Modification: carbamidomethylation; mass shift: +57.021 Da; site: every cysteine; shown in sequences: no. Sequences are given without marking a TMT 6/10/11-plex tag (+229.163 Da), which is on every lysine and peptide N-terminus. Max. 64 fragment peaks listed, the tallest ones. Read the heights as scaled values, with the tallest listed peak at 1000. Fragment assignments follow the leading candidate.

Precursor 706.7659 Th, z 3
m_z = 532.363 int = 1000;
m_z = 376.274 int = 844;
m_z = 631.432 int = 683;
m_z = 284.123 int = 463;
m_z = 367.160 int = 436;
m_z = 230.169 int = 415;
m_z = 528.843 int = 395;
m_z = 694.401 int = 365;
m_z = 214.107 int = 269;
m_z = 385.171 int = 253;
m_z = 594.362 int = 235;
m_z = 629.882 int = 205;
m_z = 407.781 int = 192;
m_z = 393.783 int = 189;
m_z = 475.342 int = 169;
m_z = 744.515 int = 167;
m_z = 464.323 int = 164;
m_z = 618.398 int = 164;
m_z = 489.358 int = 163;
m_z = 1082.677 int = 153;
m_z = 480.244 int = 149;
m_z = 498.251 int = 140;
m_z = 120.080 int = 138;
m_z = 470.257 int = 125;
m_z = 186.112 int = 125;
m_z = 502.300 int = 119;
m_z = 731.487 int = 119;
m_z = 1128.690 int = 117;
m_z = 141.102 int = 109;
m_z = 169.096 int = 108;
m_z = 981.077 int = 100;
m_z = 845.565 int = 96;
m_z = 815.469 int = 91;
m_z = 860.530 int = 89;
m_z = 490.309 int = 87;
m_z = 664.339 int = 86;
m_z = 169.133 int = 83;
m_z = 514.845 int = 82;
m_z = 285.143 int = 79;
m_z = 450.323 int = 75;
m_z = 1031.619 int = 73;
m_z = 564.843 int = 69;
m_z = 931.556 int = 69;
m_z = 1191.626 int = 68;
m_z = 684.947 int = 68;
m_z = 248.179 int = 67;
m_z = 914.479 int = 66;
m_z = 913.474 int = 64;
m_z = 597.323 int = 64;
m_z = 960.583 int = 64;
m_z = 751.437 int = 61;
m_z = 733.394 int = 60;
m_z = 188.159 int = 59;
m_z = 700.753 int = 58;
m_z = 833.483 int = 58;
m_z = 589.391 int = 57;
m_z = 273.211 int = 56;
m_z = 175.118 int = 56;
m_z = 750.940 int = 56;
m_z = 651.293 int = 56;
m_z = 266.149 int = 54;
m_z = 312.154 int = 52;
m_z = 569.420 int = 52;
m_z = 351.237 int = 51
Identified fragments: cleaved tag (230.169); b2(2+) (351.237); y1 (376.274); b3(2+) (407.781); b4(2+) (464.323); internal NLIE (470.257); y2 (489.358); b5(2+) (528.843); b6(2+) (594.362); y3 (618.398); b7(2+) (629.882); b8(2+) (694.401); prec-18(3+) (700.753); y4 (731.487); b9(2+) (750.940); b9(2+)+i (751.437); b10(2+) (815.469); y5 (860.530); y6 (931.556); y8 (1191.626)
First choice: KNLIEMAELEIK - 99%
Formula: C87[13C]12H171N18[15N]3O26S
Error: +1.0 ppm
Intensity explained: 37%
Bonds covered: 10 of 11
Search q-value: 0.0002
Order taken from the database: K1-N2

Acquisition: This sample is of Gallus gallus origin. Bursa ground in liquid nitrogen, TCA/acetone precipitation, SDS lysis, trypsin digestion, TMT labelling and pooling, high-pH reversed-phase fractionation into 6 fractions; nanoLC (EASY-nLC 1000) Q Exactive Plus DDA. Sample conditions: strain: specific-pathogen-free chicken; material: bursa of Fabricius; fraction: 5. Enzyme used for proteolysis: trypsin. The spectra come from Q Exactive Plus, and fragmentation was by HCD.